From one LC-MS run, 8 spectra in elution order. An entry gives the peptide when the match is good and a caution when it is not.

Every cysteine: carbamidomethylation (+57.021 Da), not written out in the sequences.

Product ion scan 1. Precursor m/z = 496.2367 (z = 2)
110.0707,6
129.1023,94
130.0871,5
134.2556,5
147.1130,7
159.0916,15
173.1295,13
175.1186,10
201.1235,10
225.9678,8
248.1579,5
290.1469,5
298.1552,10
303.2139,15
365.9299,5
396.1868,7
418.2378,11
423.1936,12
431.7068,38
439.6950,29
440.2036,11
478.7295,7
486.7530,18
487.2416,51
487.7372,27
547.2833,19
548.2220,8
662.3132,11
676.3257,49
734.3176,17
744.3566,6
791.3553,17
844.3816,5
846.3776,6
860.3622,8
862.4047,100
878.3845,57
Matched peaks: 147.1130 -> y1 +K | 418.2378 -> y3 +RD | 547.2833 -> y4 +E | 662.3132 -> y5 +D | 791.3553 -> y6 +E | 396.1868 -> y6²⁺ | 878.3845 -> y7 +S | 439.6950 -> y7²⁺ | 201.1235 -> b2 +IS | 423.1936 -> b7²⁺ | 129.1023 -> y1-H2O | 130.0871 -> y1-NH3 | 860.3622 -> y7-H2O | 173.1295 -> a2 | 487.2416 -> precursor-H2O²⁺
Best candidate: ISEDERDK
Est. probability: 0.95
Calculated mass: 990.4618 Da
Mass error: -3.0 ppm
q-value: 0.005
Organism: Scophthalmus maximus
Observed mass: 990.459 Da

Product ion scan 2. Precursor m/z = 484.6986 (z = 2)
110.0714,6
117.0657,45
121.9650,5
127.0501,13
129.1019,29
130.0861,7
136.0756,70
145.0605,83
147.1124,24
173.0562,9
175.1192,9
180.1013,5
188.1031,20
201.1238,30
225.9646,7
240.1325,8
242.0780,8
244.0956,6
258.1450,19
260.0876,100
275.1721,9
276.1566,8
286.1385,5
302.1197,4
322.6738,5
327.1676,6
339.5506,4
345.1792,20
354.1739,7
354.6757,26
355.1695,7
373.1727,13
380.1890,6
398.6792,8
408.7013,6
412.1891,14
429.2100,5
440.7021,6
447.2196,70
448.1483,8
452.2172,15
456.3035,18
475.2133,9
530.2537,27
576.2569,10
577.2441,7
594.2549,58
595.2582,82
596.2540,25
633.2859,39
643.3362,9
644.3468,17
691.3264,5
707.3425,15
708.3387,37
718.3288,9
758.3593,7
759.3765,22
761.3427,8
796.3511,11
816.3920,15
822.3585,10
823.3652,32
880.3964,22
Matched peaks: 147.1124 -> y1 +K | 275.1721 -> y2 +Q | 447.2196 -> y4 +GD | 576.2569 -> y5 +E | 633.2859 -> y6 +G | 796.3511 -> y7 +Y | 398.6792 -> y7²⁺ | 173.0562 -> b2 +GD | 129.1019 -> y1-H2O | 130.0861 -> y1-NH3 | 258.1450 -> y2-NH3 | 373.1727 -> y3-NH3 | 429.2100 -> y4-H2O | 145.0605 -> a2 | 244.0956 -> internal GEG | 136.0756 -> Imm-Y
Best candidate: GDYGEGDQK
Est. probability: 0.90
Calculated mass: 967.3883 Da
Mass error: -5.8 ppm
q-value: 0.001
Observed mass: 967.383 Da

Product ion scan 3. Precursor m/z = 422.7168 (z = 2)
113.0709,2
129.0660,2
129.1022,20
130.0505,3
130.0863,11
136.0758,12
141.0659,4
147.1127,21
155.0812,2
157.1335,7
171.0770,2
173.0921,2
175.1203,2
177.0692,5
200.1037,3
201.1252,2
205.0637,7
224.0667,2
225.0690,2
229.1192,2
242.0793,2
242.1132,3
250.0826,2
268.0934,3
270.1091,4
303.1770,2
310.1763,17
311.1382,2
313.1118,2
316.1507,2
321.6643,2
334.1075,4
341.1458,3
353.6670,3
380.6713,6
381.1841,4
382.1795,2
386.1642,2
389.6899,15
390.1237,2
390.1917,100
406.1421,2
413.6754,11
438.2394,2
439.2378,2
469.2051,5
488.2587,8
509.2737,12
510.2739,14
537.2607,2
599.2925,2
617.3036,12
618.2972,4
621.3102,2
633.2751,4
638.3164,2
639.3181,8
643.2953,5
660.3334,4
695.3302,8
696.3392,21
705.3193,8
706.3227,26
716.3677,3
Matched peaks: 175.1203 -> y1 +R | 303.1770 -> y3 +AG | 488.2587 -> y5 +GQ | 617.3036 -> y6 +E | 716.3677 -> y7 +V | 129.0660 -> b2 +GA | 599.2925 -> y6-H2O
Best candidate: GAVEGQAGR
Est. probability: 0.80
Observed mass: 843.419 Da

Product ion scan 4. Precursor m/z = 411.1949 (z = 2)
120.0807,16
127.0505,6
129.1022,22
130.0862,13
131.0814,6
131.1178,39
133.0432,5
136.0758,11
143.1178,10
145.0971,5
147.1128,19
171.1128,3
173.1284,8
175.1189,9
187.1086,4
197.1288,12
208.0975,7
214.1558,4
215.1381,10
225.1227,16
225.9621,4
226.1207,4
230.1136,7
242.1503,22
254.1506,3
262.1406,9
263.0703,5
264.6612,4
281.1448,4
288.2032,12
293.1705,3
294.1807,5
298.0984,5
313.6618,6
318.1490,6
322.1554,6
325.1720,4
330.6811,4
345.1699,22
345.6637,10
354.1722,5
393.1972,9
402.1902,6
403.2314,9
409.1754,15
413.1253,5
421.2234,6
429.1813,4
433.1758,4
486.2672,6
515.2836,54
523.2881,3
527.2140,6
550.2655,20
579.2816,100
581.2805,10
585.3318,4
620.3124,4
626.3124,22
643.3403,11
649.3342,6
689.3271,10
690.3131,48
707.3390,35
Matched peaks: 175.1189 -> y1 +R | 288.2032 -> y2 +L | 403.2314 -> y3 +D | 550.2655 -> y4 +M[+15.9949] | 649.3342 -> y5 +V | 325.1720 -> y5²⁺ | 486.2672 -> y4-CH4SO | 585.3318 -> y5-CH4SO | 293.1705 -> y5-CH4SO²⁺ | 402.1902 -> precursor-H2O²⁺
Best candidate: GDVM[+15.9949]DLR
Est. probability: 0.90
Calculated mass: 820.3749 Da
Mass error: +0.4 ppm
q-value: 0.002
Observed mass: 820.375 Da

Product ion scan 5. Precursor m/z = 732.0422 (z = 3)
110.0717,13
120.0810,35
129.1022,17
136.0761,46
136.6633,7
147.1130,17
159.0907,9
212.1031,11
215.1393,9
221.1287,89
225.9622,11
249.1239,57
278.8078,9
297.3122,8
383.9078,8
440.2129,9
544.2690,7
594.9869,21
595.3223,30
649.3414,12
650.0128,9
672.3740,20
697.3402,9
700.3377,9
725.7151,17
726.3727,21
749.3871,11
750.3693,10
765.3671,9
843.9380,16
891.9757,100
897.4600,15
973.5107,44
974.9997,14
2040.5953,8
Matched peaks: no assignments
Best candidate: no peptide assigned
Observed mass: 2193.105 Da

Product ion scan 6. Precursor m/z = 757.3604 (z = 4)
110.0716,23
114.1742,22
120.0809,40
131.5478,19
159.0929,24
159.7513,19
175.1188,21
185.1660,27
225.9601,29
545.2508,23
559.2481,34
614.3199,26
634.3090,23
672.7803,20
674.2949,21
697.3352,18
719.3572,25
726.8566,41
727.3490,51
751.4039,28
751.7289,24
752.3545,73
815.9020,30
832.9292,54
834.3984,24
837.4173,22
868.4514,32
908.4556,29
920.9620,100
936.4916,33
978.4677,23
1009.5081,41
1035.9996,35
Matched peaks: no assignments
Best candidate: unassigned
Observed mass: 3025.412 Da

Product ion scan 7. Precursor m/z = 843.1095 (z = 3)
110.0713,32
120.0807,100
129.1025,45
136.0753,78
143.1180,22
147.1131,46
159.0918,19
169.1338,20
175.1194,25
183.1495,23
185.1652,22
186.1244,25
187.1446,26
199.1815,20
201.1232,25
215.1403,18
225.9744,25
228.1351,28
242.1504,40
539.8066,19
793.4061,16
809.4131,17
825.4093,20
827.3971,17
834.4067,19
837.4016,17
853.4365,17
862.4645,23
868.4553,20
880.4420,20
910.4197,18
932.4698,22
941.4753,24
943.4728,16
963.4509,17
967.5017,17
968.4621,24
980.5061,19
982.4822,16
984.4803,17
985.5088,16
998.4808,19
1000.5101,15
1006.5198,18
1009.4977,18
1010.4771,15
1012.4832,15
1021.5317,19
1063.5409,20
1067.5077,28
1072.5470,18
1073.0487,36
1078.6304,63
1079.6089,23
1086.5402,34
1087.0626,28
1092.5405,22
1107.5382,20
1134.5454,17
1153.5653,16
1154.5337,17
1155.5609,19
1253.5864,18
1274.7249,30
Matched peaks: no assignments
Best candidate: not identified
Observed mass: 2526.307 Da

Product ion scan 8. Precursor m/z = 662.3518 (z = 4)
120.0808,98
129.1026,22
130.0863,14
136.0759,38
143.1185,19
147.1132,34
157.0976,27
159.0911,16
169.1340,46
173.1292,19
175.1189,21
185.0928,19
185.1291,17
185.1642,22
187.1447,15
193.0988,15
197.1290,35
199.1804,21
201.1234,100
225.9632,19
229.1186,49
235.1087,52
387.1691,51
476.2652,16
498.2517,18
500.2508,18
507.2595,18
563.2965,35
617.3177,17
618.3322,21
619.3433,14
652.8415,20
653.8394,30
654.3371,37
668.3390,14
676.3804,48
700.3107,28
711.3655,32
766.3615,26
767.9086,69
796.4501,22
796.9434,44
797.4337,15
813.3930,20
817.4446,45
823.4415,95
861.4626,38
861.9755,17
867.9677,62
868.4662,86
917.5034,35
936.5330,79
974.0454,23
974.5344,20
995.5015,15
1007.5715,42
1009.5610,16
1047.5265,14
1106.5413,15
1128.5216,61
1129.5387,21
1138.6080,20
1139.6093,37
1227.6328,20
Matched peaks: 147.1132 -> y1 +K | 711.3655 -> y12²⁺ | 767.9086 -> y13²⁺ +L | 817.4446 -> y14²⁺ +V | 867.9677 -> y15²⁺ +T | 917.5034 -> y16²⁺ +V | 974.0454 -> y17²⁺ +L | 229.1186 -> b2 +VE | 700.3107 -> b7 | 813.3930 -> b8 +L | 129.1026 -> y1-H2O | 130.0863 -> y1-NH3 | 995.5015 -> b10-H2O | 201.1234 -> a2 | 868.4662 -> y15²⁺+i
Best candidate: VEAGDDILVTVLSCLEHEHVIGLK
Est. probability: 0.90
Calculated mass: 2645.3735 Da
Mass error: +1.8 ppm
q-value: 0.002
Organism: Scophthalmus maximus
Observed mass: 2645.378 Da

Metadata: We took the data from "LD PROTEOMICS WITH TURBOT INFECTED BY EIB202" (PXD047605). Organism: Scophthalmus maximus. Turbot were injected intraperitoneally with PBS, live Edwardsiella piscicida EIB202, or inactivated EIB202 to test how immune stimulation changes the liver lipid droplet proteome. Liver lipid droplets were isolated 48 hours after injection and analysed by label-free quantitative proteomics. Sample conditions: material: liver lipid droplets; time: 48 hours post-injection; treatment: PBS injection (control). The digestion used trypsin. Instrument and fragmentation method: Q Exactive HF, HCD.